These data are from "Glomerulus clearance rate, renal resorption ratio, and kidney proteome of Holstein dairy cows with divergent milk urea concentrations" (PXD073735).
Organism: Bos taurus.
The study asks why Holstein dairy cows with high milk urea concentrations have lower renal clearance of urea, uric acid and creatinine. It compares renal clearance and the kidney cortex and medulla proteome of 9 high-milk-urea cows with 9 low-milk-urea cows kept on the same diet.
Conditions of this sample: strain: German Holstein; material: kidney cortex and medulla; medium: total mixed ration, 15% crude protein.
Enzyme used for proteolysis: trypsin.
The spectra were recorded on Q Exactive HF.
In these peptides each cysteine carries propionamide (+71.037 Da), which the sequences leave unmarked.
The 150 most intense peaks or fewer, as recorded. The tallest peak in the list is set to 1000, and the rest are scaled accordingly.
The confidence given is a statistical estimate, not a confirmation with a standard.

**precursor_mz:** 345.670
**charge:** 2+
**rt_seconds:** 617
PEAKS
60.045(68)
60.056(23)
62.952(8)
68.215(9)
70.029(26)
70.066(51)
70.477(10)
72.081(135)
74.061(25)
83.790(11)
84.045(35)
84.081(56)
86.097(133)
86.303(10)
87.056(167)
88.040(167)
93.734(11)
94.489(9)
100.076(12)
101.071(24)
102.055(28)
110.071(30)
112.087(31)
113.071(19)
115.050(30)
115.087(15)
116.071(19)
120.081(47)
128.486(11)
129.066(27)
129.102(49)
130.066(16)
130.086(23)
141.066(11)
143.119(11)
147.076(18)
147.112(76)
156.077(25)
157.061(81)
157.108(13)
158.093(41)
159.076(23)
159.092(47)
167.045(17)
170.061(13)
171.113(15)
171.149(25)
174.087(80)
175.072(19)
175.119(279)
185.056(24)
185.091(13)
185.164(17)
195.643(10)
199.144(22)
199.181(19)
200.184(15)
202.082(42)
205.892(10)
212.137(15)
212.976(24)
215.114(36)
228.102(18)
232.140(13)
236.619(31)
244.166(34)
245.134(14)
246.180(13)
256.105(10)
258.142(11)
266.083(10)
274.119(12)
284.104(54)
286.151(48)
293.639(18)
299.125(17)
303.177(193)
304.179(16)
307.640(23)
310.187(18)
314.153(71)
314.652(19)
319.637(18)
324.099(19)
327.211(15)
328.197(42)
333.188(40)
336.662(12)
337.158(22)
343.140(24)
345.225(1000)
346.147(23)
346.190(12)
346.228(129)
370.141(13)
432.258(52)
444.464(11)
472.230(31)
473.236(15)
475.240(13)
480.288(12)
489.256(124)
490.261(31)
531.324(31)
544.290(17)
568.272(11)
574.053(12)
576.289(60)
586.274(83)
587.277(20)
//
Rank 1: GGSWAGR (high)
Intensity explained: 29%
Bond coverage: 5 of 6
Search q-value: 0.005
From protein: Protein Niban 2 (NIBAN2, A0AAA9RW37)
Position in protein: 106-112
Organism: Bos taurus
Residues whose order the peaks leave open: none
Ion assignments:
175.119 y(1)
232.140 y(2)
303.177 y(3)
489.256 y(4)
245.134 y(4)^2
576.289 y(5)
115.050 b(2)
202.082 b(3)
157.108 y(1)-H2O
158.093 y(1)-NH3
215.114 y(2)-NH3
286.151 y(3)-NH3
472.230 y(4)-NH3
236.619 y(4)-NH3^2
87.056 a(2)
174.087 a(3)
336.662 precursor-H2O^2
337.158 precursor-NH3^2
60.045 S immonium
112.087 R-NH3 immonium
159.092 W immonium
304.179 y(3) 13C
473.236 y(4)-NH3 13C
490.261 y(4) 13C